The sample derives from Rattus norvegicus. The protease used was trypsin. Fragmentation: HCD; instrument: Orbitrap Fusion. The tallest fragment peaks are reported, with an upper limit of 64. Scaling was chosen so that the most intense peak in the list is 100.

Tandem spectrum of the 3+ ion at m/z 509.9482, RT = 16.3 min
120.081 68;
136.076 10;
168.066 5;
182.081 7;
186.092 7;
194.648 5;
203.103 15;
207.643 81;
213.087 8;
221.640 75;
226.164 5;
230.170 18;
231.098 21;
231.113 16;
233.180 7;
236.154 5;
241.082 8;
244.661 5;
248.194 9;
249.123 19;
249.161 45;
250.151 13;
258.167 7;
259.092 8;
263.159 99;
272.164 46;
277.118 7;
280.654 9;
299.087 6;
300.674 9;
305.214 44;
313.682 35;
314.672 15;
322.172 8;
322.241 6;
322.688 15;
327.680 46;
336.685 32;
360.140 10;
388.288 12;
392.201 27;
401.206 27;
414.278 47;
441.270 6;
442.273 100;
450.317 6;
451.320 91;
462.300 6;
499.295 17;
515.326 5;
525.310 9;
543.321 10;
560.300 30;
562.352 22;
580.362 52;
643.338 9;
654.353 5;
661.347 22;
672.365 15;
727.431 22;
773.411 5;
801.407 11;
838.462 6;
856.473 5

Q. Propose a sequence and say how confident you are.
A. [TMTpro]-HTEEFEK[TMTpro]
P(correct): 0.99
Other possibilities: -

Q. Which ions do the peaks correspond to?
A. 442.273 = b1; 263.159 = b2-H2O 2+; 451.320 = y1; 221.640 = b1 2+; 120.081 = Imm-F; 580.362 = y2; 414.278 = a1; 272.164 = b2 2+; 327.680 = b3-H2O 2+; 305.214 = cleaved tag; 336.685 = b3 2+; 401.206 = b4 2+; 392.201 = b4-H2O 2+; 727.431 = y3; 562.352 = y2-H2O; 231.098 = int. TE; 249.123 = int. EF-CO; 203.103 = int. TE-CO; 672.365 = b3; 801.407 = b4; 543.321 = b2; 360.140 = int. TEE; 525.310 = b2-H2O; 241.082 = int. EE-H2O; 259.092 = int. EE; 213.087 = int. TE-H2O; 277.118 = int. EF; 838.462 = y4-H2O; 773.411 = a4; 226.164 = y1 2+; 515.326 = a2; 856.473 = y4; 654.353 = b3-H2O

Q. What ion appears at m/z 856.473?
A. The m/z 856.473 peak is y4, meaning the last 4 residues (EFEK), charge 1+.

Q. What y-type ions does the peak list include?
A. y1, y2, y3 and y4.

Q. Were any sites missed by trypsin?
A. No missed cleavages.

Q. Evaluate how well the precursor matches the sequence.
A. With a calculated m/z of 509.9481, the error comes to +0.1 ppm.